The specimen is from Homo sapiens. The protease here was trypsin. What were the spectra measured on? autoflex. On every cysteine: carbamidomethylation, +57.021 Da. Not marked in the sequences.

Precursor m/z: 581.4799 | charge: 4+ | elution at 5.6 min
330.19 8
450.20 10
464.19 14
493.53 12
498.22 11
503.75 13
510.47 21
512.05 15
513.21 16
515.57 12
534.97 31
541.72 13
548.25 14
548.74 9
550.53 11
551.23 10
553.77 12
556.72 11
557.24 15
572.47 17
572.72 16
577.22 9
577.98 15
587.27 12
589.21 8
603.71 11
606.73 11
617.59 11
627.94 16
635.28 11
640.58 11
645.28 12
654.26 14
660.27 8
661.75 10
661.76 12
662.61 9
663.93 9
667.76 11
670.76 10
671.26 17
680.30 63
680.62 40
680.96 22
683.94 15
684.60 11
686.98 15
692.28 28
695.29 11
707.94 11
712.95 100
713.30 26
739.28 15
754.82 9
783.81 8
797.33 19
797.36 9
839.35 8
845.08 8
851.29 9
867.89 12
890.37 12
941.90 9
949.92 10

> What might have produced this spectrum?
GESAEDKEHEEGRDS[+79.9663]EEGPR (0.99)

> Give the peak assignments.
513.21 is y8++, 534.97 is y18++++, 541.72 is y9++, 556.72 is b10++, 557.24 is y10-H3PO4++, 577.22 is p-NH3++++, 587.27 is y5+, 589.21 is b6+, 660.27 is y16+++, 661.75 is y11-H2O++, 670.76 is y11++, 671.26 is y11++ M+1, 683.94 is y17+++, 712.95 is y18+++, 739.28 is y12++, 754.82 is y13-H3PO4++, 851.29 is y7-H2O+